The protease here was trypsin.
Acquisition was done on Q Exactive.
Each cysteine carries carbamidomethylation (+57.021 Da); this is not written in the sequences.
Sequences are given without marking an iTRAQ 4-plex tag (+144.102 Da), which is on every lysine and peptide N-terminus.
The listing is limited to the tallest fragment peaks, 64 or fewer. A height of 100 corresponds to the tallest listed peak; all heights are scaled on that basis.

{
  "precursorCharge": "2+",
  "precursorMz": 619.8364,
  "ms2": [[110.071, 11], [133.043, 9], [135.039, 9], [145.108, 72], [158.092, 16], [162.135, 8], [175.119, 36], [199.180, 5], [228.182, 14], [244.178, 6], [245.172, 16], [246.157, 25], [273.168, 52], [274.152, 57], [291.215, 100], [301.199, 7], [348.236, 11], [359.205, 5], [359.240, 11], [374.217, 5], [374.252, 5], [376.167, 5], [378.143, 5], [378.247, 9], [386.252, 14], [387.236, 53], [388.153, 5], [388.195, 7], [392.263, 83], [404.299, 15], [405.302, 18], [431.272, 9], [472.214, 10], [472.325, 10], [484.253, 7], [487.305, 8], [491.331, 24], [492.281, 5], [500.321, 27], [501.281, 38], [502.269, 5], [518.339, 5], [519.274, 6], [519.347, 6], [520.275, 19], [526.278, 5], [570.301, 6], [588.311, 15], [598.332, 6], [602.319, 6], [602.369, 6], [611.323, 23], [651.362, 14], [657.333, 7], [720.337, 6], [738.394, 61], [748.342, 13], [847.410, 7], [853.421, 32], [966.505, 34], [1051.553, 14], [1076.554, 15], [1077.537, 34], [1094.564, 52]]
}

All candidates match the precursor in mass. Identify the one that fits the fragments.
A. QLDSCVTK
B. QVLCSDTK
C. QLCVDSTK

A

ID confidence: firm, 99%
Fragment annotation:
291.22 y1
392.26 y2
145.11 intact tag
738.39 y5
273.17 b1
501.28 b3
966.51 y7
853.42 y6
491.33 y3
611.32 precursor-NH3²⁺
245.17 a1
588.31 b4
386.25 b2
651.36 y4
748.34 b5
133.04 Imm-C(cam)
484.25 b3-NH3
847.41 b6
570.30 b4-H2O
374.25 y2-H2O